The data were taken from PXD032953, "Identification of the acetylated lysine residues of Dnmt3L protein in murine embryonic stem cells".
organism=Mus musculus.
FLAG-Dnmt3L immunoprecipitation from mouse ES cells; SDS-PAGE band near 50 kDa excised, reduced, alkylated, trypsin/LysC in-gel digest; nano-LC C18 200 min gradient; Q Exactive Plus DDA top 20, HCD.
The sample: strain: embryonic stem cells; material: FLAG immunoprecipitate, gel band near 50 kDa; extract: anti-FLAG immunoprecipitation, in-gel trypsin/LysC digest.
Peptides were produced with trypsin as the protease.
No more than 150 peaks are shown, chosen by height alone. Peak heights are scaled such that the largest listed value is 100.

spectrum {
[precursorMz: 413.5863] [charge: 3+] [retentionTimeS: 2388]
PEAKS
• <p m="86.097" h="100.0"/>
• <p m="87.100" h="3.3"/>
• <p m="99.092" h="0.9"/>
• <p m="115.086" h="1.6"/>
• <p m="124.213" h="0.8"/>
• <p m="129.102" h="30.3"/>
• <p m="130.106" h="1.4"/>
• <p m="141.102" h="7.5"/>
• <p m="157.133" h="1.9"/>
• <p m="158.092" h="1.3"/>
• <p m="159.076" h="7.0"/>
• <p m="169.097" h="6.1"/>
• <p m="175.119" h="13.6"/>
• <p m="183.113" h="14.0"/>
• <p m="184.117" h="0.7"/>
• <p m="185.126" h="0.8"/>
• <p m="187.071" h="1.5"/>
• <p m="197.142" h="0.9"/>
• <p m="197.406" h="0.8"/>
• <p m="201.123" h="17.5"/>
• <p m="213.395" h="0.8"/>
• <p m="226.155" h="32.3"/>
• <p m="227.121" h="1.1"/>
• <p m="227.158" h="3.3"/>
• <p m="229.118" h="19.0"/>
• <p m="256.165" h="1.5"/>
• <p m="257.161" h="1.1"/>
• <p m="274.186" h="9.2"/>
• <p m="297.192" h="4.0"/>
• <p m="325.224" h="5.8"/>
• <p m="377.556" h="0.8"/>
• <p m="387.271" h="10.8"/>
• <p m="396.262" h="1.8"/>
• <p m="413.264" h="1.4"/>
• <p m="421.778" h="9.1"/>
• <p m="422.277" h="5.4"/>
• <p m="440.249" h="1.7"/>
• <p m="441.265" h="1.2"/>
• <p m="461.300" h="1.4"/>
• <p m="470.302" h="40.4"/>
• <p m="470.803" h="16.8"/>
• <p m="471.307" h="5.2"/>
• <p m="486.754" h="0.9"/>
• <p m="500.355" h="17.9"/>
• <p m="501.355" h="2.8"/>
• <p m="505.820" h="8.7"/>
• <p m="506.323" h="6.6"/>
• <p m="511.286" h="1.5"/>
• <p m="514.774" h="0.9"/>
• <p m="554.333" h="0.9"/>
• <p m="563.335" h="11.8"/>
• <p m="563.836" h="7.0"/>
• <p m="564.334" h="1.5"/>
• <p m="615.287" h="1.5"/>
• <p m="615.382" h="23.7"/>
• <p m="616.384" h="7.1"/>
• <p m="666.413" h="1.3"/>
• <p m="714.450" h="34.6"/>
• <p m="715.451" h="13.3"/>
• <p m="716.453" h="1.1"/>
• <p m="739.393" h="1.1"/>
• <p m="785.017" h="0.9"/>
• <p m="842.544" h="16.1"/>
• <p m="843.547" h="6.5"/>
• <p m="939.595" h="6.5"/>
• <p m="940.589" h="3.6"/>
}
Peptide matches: no confident match